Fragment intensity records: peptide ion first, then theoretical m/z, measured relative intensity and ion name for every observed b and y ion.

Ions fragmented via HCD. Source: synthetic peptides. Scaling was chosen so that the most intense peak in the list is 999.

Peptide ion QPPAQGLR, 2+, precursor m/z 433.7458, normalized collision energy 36
mz[175.119]=217 <y(1)>
mz[226.119]=9 <b(2)>
mz[288.203]=19 <y(2)>
mz[321.190]=50 <y(6)++>
mz[345.224]=156 <y(3)>
mz[369.716]=8 <y(7)++>
mz[473.283]=147 <y(4)>
mz[544.320]=240 <y(5)>
mz[641.373]=999 <y(6)>
mz[738.426]=8 <y(7)>

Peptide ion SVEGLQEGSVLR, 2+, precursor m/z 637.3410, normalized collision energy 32
mz[175.119]=175 <y(1)>
mz[187.108]=610 <b(2)>
mz[288.203]=109 <y(2)>
mz[316.150]=96 <b(3)>
mz[373.172]=150 <b(4)>
mz[387.271]=67 <y(3)>
mz[394.717]=58 <y(7)++>
mz[451.259]=10 <y(8)++>
mz[474.303]=81 <y(4)>
mz[486.256]=32 <b(5)>
mz[531.325]=651 <y(5)>
mz[544.291]=21 <y(10)++>
mz[614.314]=12 <b(6)>
mz[660.367]=719 <y(6)>
mz[743.357]=12 <b(7)>
mz[788.426]=999 <y(7)>
mz[901.510]=209 <y(8)>
mz[958.532]=906 <y(9)>
mz[1087.574]=808 <y(10)>

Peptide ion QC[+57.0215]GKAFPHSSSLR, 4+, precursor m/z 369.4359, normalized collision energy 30
mz[175.119]=555 <y(1)>
mz[288.203]=95 <y(2)>
mz[343.683]=402 <y(6)++>
mz[375.235]=139 <y(3)>
mz[392.209]=516 <y(7)++>
mz[396.216]=73 <y(11)+++>
mz[462.267]=299 <y(4)>
mz[501.262]=91 <y(9)++>
mz[549.299]=999 <y(5)>
mz[686.358]=231 <y(6)>
mz[783.411]=222 <y(7)>

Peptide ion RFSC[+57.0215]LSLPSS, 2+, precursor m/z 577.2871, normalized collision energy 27
mz[106.050]=7 <y(1)>
mz[193.082]=32 <y(2)>
mz[290.135]=770 <y(3)>
mz[332.665]=5 <b(5)++>
mz[376.181]=23 <b(6)++>
mz[391.209]=4 <b(3)>
mz[403.219]=35 <y(4)>
mz[432.723]=9 <b(7)++>
mz[481.250]=9 <b(8)++>
mz[490.251]=1 <y(5)>
mz[524.766]=2 <b(9)++>
mz[551.240]=18 <b(4)>
mz[603.335]=2 <y(6)>
mz[664.324]=45 <b(5)>
mz[751.356]=129 <b(6)>
mz[864.440]=999 <b(7)>
mz[1048.524]=10 <b(9)>